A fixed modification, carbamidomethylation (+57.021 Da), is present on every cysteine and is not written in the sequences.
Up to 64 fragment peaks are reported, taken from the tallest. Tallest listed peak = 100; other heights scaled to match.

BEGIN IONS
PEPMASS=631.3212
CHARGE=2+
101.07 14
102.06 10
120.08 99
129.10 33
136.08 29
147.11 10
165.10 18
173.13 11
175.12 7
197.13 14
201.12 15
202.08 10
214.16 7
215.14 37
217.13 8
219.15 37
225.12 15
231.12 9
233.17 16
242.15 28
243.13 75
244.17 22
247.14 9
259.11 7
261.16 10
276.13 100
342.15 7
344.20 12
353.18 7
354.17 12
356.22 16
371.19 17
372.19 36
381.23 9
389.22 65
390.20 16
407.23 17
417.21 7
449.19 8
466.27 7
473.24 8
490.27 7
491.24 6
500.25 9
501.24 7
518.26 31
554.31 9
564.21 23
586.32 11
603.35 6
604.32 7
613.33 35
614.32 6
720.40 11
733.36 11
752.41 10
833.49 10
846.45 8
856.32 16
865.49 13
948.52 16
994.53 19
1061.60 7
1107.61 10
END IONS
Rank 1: no confident match
Observed mass: 1260.628 Da

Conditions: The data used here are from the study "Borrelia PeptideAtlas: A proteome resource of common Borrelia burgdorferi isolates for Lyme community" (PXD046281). The biological source of the sample is Borreliella burgdorferi. Experimental condition: run type: fraction series; strain: B31-5A4; extract: total proteome, high pH reversed-phase fractionation; fraction: fraction 8.